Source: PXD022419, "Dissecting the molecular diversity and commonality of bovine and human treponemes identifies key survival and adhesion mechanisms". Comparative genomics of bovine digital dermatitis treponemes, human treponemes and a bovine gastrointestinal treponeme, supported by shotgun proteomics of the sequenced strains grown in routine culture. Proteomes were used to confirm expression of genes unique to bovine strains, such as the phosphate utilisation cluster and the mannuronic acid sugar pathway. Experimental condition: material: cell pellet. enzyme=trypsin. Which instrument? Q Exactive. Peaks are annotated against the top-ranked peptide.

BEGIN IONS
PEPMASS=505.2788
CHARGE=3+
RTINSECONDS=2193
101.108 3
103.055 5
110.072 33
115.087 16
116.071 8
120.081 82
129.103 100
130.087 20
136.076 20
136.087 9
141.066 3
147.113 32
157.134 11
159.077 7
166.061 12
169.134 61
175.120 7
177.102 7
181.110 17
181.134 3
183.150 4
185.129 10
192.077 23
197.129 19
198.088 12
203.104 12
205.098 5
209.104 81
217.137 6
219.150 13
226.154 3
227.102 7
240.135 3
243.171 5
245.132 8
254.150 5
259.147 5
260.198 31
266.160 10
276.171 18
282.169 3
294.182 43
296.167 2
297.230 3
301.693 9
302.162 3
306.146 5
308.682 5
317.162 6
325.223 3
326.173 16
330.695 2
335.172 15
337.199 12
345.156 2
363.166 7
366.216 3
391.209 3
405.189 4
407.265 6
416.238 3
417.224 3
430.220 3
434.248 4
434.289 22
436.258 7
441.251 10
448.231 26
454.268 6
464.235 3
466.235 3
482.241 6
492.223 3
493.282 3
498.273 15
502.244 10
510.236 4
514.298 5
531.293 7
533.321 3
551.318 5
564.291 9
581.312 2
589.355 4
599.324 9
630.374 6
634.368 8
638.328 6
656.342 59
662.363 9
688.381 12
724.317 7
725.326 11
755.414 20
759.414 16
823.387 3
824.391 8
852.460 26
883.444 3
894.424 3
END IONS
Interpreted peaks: immonium K (101.108) | immonium H (110.072) | immonium F (120.081) | y1-H2O (129.103) | y1-NH3 (130.087) | GT-H2O internal (141.066) | y1 (147.113) | GT internal (159.077) | PV-CO internal (169.134) | GF-CO internal (177.102) | a2 (181.110) | PV internal (197.129) | GF internal (205.098) | b2 (209.104) | KP internal (226.154) | EP internal (227.102) | PVG internal (254.150) | HK internal (266.160) | y2-H2O (276.171) | y2 (294.182) | TGF internal (306.146) | KPV internal (325.223) | PVE internal (326.173) | b3 (337.199) | GTGF internal (363.166) | b4-H2O (416.238) | b4-NH3 (417.224) | b4 (434.248) | y3 (441.251) | KPVE internal (454.268) | y4 (498.273) | b5 (533.321) | y5-H2O (581.312) | y5 (599.324) | a6 (634.368) | y6-H2O (638.328) | y6 (656.342) | b6 (662.363) | y7 (755.414) | b7 (759.414) | y8 (852.460)
Best candidate: AHKPVEPVGTGFFK, 99%
PTMs: none; Precursor error: +3.7 ppm; Intensity explained: 63%; Backbone bonds with an ion: 12 of 13; Precursor neutral mass: 1512.815 Da
Probable second peptide in the scan: LAVC(cam)FQNR, charge 2, m/z 504.26; its peaks: y1 (175.120) | b2 (185.129) | y4 (564.291) | y5 (724.317) | y6 (823.387) | y7 (894.424)